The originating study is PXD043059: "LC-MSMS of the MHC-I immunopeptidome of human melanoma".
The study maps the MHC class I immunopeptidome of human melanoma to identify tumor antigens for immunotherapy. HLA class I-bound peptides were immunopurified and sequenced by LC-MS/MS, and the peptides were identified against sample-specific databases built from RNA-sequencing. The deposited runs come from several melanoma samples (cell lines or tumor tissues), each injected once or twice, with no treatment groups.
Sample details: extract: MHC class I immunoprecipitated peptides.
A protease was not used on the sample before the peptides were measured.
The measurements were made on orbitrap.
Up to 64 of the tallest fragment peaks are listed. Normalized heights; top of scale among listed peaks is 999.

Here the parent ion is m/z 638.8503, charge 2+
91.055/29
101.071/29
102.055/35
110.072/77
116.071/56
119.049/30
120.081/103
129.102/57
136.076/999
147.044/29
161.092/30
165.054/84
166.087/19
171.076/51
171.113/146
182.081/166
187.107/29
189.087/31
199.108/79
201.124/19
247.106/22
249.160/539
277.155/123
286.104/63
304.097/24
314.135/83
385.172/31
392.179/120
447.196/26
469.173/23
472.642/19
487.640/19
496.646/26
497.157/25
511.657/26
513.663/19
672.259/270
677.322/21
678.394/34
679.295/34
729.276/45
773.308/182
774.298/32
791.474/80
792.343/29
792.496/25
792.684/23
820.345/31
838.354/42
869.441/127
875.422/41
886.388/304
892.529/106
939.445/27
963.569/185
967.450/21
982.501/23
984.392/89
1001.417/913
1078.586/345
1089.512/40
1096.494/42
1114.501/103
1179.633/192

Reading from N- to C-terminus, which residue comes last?
Tyrosine, Y.

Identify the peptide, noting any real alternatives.
PTDATLNRLLY
Match confidence: 0.99

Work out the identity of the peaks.
136.076 -> Y immonium | 171.113 -> a2 | 182.081 -> y1 | 199.108 -> b2 | 277.155 -> y2-H2O | 314.135 -> b3 | 385.172 -> b4 | 678.394 -> y5 | 791.474 -> y6 | 869.441 -> b8 | 892.529 -> y7 | 963.569 -> y8 | 1078.586 -> y9 | 1179.633 -> y10

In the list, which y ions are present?
y1, y5, y6, y7, y8, y9 and y10.